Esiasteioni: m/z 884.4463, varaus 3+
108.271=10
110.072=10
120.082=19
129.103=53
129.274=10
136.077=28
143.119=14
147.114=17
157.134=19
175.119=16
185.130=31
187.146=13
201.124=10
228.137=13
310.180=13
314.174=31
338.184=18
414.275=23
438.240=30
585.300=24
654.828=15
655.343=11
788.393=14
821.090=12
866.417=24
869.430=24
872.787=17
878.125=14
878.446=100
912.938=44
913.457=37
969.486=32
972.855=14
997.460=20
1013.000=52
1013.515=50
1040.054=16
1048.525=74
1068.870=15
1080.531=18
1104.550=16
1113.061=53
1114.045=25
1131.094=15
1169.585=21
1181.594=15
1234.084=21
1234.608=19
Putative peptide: LAEIEASISNLSDEKARIEDEYR
Confidence in the match: 0.90
Alternatives: nothing close
Modified residues: none
Error: +3.2 ppm
Matched intensity: 46%
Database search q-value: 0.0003
Measured neutral mass: 2650.317 Da
Interpreted peaks: 136.077 Imm-Y | 157.134 a2 | 175.119 y1 | 185.130 b2 | 201.124 int. SI | 228.137 int. NL | 314.174 b3 | 338.184 y2 | 654.828 y10++ | 869.430 y14++ | 878.446 precursor-H2O+++ | 912.938 y15++ | 969.486 y16++ | 1013.000 y17++ | 1048.525 y18++ | 1169.585 y20++ | 1234.084 y21++

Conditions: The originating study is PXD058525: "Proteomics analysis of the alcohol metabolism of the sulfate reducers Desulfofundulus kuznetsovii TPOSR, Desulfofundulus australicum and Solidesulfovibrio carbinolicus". The sample: material: cells; genotype: wild type; treatment: electron donor: methanol; dose: 20 mM; medium: sulfate basal medium with cobalt and vitamin B12; time: mid-exponential phase. Digestion was done with trypsin. Which instrument and fragmentation? Orbitrap Exploris 480 and HCD.